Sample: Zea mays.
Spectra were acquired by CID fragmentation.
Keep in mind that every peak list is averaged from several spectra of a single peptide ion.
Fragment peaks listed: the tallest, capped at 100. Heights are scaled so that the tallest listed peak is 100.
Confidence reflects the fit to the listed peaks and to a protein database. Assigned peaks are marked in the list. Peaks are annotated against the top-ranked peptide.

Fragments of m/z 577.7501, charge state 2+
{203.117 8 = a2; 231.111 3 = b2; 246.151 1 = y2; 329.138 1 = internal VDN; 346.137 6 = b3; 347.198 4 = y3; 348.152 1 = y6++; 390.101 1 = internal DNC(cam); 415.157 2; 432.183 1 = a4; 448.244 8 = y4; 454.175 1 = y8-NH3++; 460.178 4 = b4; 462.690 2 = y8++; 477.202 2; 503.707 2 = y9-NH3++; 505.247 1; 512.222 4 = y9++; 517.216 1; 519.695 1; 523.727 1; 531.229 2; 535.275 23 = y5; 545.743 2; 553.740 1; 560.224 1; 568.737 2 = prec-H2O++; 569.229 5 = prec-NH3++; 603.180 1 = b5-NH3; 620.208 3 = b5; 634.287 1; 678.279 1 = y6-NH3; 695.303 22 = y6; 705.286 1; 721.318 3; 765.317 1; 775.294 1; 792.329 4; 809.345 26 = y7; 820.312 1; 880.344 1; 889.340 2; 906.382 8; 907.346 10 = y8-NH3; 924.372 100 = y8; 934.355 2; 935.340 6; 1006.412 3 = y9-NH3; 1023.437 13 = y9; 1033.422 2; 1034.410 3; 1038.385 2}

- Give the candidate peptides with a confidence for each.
  1) MVDNC(cam)STTAR 99%

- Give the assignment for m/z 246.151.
  That peak, m/z 246.151, is y2: the last 2 residues (AR), charge 1+.